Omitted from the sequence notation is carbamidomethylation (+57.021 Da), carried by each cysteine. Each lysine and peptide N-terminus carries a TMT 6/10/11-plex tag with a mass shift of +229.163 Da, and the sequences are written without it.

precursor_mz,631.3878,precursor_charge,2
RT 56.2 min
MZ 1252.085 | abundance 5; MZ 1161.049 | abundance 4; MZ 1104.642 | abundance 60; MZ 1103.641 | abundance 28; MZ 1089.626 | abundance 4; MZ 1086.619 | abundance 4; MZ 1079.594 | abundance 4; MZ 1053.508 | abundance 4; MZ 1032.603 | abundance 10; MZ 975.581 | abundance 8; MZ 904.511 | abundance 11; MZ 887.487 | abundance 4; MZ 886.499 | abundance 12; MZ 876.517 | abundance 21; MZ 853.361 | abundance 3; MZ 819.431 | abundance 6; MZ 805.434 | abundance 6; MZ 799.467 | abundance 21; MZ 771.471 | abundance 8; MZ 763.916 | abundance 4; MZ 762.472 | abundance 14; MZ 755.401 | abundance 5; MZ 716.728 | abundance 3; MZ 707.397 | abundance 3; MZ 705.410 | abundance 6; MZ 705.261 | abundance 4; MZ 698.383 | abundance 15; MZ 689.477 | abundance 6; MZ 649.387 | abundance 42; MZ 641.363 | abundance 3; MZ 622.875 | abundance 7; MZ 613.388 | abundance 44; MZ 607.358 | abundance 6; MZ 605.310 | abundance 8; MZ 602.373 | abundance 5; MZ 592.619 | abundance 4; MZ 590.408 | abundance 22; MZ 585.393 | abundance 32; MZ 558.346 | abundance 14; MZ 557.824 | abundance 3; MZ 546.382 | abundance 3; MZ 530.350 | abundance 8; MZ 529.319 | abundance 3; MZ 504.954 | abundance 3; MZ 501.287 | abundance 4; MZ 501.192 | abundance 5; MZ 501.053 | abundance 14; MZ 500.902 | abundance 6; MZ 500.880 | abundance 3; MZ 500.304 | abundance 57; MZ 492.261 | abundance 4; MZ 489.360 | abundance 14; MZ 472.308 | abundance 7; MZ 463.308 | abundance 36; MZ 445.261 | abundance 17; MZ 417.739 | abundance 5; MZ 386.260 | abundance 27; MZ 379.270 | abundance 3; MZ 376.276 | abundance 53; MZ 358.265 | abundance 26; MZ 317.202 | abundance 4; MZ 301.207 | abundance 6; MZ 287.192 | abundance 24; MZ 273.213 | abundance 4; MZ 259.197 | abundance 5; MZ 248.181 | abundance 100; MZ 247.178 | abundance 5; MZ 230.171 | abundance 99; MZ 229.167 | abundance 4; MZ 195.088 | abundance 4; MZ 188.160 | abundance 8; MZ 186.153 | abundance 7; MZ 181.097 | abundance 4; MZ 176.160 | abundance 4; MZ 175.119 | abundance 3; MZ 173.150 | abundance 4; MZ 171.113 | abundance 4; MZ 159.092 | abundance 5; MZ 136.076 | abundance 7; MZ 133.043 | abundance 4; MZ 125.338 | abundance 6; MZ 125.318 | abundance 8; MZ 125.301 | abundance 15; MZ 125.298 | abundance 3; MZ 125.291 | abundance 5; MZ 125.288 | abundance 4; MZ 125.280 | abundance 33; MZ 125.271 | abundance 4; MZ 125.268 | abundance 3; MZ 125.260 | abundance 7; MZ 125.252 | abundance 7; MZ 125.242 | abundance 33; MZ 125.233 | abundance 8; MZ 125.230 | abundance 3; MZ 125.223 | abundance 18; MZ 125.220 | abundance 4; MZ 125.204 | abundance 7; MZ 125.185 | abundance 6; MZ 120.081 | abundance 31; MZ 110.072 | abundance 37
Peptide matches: {"GVNIWSK": "99%"}
Modifications: only the fixed ones; Molecular formula: C53[13C]8H98N12[15N]2O14; Theoretical neutral mass: 1260.7596 Da; Error: +1.1 ppm; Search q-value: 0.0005; Neutral mass: 1260.761 Da; Order not shown by the fragments: none
Explained peaks: 159.092 immonium W, 230.171 cleaved tag, 259.197 a1, 287.192 b1, 358.265 a2, 376.276 y1, 386.260 b2, 463.308 y2, 472.308 a3, 500.304 b3, 585.393 a4, 613.388 b4, 622.875 parent-NH3(2+), 649.387 y3, 762.472 y4, 771.471 a5, 799.467 b5, 876.517 y5, 886.499 b6, 975.581 y6

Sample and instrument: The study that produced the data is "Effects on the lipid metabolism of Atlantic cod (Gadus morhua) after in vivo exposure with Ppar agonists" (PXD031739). Organism(s): Gadus morhua. Juvenile male Atlantic cod were injected with the Ppar agonists WY-14,643 or GW501516 at low and high dose, or with solvent control. Liver proteomics with TMT 10-plex labelling was used to study effects on lipid metabolism. Sample conditions: material: liver. The proteins were cleaved with trypsin. MS/MS on Q Exactive, fragmentation by HCD.